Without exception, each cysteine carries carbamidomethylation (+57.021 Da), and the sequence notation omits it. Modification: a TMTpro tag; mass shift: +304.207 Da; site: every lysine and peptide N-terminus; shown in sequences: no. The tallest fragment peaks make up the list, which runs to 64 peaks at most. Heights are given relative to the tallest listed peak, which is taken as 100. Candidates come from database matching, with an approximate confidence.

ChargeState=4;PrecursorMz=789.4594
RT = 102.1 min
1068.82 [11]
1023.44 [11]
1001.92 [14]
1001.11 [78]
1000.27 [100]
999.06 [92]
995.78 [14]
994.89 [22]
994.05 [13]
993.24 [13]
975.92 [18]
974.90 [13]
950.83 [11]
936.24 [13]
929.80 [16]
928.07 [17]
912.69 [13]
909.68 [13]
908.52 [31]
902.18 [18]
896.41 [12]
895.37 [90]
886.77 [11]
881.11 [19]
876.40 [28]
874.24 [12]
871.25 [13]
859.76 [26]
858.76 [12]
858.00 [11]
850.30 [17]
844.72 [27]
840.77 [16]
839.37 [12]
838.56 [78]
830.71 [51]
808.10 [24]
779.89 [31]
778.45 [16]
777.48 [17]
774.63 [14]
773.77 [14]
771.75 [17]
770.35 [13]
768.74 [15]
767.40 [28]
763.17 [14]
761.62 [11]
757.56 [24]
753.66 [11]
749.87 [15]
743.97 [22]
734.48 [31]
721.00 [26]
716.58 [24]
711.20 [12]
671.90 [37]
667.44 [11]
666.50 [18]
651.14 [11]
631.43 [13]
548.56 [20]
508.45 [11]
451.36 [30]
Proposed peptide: DKEELEDLKFSLESQK - 0.99
Molecular formula: C116[13C]28H236N24[15N]8O44
Error: +5.4 ppm
Bond coverage: 6 of 15
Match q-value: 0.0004
Source protein: A-kinase anchor protein 9 (AKAP9, Q99996)
Position in protein: 3238-3253
Order not shown by the fragments: D1-E4, L5-D7, L8-K9, F10-S11, L12-E13, S14-Q15
Ions assigned: y1 (451.36) | y3 (666.50) | b9+++ (671.90) | b7++ (734.48) | y4-H2O (777.48) | b13+++ (830.71) | y9++ (844.72) | y5 (908.52) | y5 M+1 (909.68) | y12++ (1023.44)

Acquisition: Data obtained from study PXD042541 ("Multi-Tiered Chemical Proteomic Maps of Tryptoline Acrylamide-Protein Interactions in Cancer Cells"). This sample is of Homo sapiens origin. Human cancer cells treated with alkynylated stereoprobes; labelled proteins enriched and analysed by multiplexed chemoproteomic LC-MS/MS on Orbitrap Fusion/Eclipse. Experimental condition: strain: Ramos; material: cells. Protease: trypsin. Peptide fragmentation: CID. Fragment tolerance: 0.5 m/z.